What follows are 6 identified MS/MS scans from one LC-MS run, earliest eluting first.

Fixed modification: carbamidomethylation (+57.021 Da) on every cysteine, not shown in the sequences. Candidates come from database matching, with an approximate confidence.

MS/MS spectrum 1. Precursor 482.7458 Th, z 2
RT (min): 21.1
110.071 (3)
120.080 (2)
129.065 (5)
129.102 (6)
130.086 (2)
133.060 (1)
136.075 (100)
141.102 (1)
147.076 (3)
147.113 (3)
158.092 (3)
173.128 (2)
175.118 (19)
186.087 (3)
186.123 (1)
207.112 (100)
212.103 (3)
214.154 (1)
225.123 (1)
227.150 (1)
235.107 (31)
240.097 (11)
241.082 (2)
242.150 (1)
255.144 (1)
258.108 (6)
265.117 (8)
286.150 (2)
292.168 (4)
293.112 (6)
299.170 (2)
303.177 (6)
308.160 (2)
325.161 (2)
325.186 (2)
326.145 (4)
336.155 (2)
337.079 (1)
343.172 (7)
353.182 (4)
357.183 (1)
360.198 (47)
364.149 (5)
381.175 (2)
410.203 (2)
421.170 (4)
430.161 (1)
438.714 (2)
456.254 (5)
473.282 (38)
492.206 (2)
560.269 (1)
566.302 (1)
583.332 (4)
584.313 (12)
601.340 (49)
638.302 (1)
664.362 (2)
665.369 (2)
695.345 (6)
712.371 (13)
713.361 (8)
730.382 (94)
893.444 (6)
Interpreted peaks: 136.075 is imm Y, 158.092 is y1-NH3, 175.118 is y1, 186.087 is int GQ, 207.112 is a2, 214.154 is int QL-CO, 235.107 is b2, 240.097 is int EQ-H2O, 242.150 is int QL, 258.108 is int EQ, 265.117 is int YE-CO, 286.150 is y2-NH3, 293.112 is int YE, 299.170 is int QLG, 303.177 is y2, 336.155 is a3, 343.172 is y3-NH3, 357.183 is y6-NH3++, 360.198 is y3, 364.149 is b3, 421.170 is int YEQ, 438.714 is y7-NH3++, 456.254 is y4-NH3, 473.282 is y4, 492.206 is b4, 584.313 is y5-NH3, 601.340 is y5, 712.371 is y6-H2O, 713.361 is y6-NH3, 730.382 is y6, 893.444 is y7
Proposed peptide: AYEQLGQR
Confidence: 0.99
Alternative assignments: none
Matched intensity: 88%

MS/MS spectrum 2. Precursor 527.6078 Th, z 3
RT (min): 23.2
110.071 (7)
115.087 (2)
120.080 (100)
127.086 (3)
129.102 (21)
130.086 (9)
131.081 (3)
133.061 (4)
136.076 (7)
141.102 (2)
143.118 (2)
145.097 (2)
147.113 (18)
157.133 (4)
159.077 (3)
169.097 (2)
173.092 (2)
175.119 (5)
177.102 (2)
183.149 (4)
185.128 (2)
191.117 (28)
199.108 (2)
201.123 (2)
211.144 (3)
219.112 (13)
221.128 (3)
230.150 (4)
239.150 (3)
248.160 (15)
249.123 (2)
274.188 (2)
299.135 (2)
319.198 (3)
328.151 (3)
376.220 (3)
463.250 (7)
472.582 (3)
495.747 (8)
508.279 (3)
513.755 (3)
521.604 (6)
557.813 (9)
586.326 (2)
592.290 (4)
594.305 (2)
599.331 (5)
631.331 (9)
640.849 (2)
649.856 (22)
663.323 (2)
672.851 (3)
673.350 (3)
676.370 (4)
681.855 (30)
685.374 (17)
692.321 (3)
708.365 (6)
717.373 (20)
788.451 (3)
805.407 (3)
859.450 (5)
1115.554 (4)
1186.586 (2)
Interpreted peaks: 120.080 is imm F, 129.102 is y1-H2O, 130.086 is y1-NH3, 145.097 is int AT-CO, 147.113 is y1, 173.092 is int AT, 191.117 is a2, 219.112 is b2, 230.150 is y2-H2O, 248.160 is y2, 319.198 is y3, 376.220 is y4, 463.250 is y5, 508.279 is y10++, 521.604 is p-H2O+++, 557.813 is y11++, 592.290 is y6, 599.331 is y12-CH4SO++, 631.331 is y12++, 649.856 is y13-CH4SO++, 663.323 is y7, 672.851 is y13-H2O++, 673.350 is y13-H2O++ isotope, 681.855 is y13++, 685.374 is y14-CH4SO++, 708.365 is y14-H2O++, 717.373 is y14++, 859.450 is y9
Proposed peptide: FATM[+15.9949]VRPVAESGATK
Confidence: 0.99
Alternative assignments: none
Matched intensity: 76%

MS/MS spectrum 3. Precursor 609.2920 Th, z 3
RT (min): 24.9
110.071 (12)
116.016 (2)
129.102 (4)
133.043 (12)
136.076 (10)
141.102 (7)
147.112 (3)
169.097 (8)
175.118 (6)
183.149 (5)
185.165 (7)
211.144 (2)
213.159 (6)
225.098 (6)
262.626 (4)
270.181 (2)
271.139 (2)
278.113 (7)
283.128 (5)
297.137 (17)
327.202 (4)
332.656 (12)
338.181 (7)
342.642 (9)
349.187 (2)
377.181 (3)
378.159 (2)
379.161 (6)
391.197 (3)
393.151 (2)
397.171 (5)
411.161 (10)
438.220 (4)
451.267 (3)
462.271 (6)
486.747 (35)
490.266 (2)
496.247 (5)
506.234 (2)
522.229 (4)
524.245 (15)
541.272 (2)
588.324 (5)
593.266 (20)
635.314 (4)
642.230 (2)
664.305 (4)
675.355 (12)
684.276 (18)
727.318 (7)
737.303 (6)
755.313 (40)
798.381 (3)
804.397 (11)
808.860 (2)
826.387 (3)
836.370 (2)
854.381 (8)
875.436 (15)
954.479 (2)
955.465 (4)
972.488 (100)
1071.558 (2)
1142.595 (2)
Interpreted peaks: 110.071 is imm H, 133.043 is imm C(cam), 136.076 is imm Y, 141.102 is int PA-CO, 169.097 is int PA, 175.118 is y1, 225.098 is b2, 262.626 is b5++, 338.181 is y2, 342.642 is b6++, 378.159 is b7++, 393.151 is b4-H2O, 411.161 is b4, 438.220 is y7++, 451.267 is y3, 486.747 is y8++, 496.247 is a5, 506.234 is b5-H2O, 522.229 is int PAESH, 524.245 is b5, 588.324 is y4, 635.314 is int PAESHI, 675.355 is y5, 684.276 is b6, 727.318 is a7, 737.303 is b7-H2O, 755.313 is b7, 804.397 is y6, 826.387 is b15++, 836.370 is b8-H2O, 854.381 is b8, 875.436 is y7, 954.479 is y8-H2O, 955.465 is y8-NH3, 972.488 is y8, 1071.558 is y9, 1142.595 is y10
Proposed peptide: HSADICAVPAESHIYR
Confidence: 0.99
Alternative assignments: none
Matched intensity: 74%

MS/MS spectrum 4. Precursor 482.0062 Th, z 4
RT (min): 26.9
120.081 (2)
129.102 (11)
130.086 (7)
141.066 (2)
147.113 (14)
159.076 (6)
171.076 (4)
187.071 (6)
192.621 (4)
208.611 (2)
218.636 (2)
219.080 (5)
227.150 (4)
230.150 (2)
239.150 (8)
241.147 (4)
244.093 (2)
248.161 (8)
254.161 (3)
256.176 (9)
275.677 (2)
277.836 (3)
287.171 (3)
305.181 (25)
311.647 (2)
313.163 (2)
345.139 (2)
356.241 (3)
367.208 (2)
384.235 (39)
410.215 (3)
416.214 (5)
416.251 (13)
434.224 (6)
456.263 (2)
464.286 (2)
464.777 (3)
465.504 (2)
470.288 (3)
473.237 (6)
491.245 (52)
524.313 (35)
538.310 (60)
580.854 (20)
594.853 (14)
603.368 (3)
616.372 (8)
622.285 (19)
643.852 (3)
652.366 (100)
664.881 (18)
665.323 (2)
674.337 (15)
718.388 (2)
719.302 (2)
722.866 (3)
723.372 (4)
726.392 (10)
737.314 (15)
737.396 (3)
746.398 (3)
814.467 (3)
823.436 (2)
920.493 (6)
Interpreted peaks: 120.081 is b2-NH3++, 129.102 is y1-H2O, 130.086 is y1-NH3, 141.066 is int GT-H2O, 147.113 is y1, 159.076 is int GT, 187.071 is int GE, 192.621 is b3++, 208.611 is y4-H2O++, 230.150 is y2-H2O, 239.150 is b2-NH3, 241.147 is b4++, 244.093 is int GEG, 248.161 is y2, 254.161 is int PR, 256.176 is b2, 277.836 is b7+++, 287.171 is y3-H2O, 305.181 is y3, 311.647 is y6++, 345.139 is int GEGT, 356.241 is a3, 367.208 is b3-NH3, 384.235 is b3, 416.214 is y4-H2O, 416.251 is b7++, 434.224 is y4, 456.263 is b8-NH3++, 464.777 is b8++, 473.237 is y5-H2O, 491.245 is y5, 538.310 is b9++, 594.853 is b10++, 622.285 is y6, 643.852 is b11-NH3++, 652.366 is b11++, 674.337 is y12++, 719.302 is y7-H2O, 722.866 is y13++, 723.372 is y13++ isotope, 726.392 is int PRPFLD, 737.314 is y7, 737.396 is b13-H2O++, 746.398 is b13++, 814.467 is b7-NH3
Proposed peptide: VRQPPPRPFLDMGEGTK
Confidence: 0.99
Alternative assignments: none
Matched intensity: 80%

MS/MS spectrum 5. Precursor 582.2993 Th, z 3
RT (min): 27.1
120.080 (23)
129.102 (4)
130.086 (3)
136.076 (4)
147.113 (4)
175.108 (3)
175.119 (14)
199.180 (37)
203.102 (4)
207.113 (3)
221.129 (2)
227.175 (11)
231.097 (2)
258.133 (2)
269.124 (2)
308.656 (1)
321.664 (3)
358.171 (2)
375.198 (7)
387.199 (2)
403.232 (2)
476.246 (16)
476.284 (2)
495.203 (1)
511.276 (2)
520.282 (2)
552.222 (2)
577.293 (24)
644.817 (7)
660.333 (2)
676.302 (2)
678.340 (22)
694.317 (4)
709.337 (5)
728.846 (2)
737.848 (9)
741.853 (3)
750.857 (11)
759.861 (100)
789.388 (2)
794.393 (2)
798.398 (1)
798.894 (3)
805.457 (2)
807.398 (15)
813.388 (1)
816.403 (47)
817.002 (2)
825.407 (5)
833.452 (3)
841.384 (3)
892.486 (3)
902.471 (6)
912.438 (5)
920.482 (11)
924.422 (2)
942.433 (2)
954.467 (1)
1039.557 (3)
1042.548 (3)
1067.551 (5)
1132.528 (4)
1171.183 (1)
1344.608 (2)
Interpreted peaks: 120.080 is imm F, 136.076 is imm Y, 175.108 is int TT-CO, 175.119 is y1, 199.180 is a2, 203.102 is int TT, 227.175 is b2, 231.097 is int TE, 358.171 is y3-NH3, 375.198 is y3, 387.199 is int TER, 476.246 is y4, 577.293 is y5, 644.817 is y11++, 660.333 is y6-H2O, 678.340 is y6, 709.337 is y12++, 750.857 is y13-H2O++, 759.861 is y13++, 805.457 is a7, 807.398 is y7-H2O, 816.403 is y14++, 825.407 is y7, 833.452 is b7, 892.486 is a8, 902.471 is b8-H2O, 912.438 is y8, 920.482 is b8, 1039.557 is a9, 1067.551 is b9, 1132.528 is y10
Proposed peptide: ILTERGYSFTTTAER
Confidence: 0.99
Alternative assignments: none
Matched intensity: 83%

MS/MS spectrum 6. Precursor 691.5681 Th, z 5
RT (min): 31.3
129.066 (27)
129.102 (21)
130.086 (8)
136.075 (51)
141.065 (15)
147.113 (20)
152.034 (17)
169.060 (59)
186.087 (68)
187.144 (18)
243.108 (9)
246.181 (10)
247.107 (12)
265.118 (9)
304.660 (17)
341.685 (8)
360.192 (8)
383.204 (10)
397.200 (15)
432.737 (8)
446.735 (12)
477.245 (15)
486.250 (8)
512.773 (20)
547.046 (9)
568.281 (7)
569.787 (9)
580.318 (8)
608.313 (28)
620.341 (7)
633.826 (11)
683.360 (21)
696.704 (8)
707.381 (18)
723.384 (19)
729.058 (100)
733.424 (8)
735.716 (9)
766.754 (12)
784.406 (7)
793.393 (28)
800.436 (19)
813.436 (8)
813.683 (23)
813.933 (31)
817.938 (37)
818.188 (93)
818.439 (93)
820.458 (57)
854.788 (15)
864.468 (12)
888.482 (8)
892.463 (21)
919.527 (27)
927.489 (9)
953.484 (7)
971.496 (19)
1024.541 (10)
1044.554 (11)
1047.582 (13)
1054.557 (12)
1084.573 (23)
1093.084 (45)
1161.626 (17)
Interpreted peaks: 129.102 is y1-H2O, 130.086 is y1-NH3, 136.075 is imm Y, 147.113 is y1, 169.060 is b2-NH3, 186.087 is b2, 243.108 is int NQ, 246.181 is y2, 247.107 is int YT-H2O, 265.118 is int YT, 383.204 is int PRE, 397.200 is b7++, 446.735 is b8++, 568.281 is b5, 569.787 is b10-H2O++, 608.313 is int PREPQ, 620.341 is y5, 696.704 is y18+++, 707.381 is int PREPQV, 723.384 is b13-H2O++, 729.058 is y19+++, 733.424 is y6, 766.754 is y20+++, 793.393 is b7, 800.436 is y21+++, 820.458 is y7, 854.788 is y22+++, 864.468 is a8, 892.463 is b8, 919.527 is y8, 1044.554 is y18++, 1047.582 is y9, 1084.573 is y19-NH3++, 1093.084 is y19++, 1161.626 is y10
Proposed peptide: GQPREPQVYTLPPSRDELTKNQVSLTCLVK
Confidence: 0.99
Alternative assignments: none
Matched intensity: 58%

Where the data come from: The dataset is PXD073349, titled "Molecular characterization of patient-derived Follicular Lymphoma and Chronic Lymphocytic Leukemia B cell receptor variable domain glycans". Material from Homo sapiens was analysed. Conditions of this sample: material: B cell receptor immunoglobulin (gel band); isotype: IgG. For digestion, trypsin was used. The instrument in this experiment was Orbitrap Exploris 480.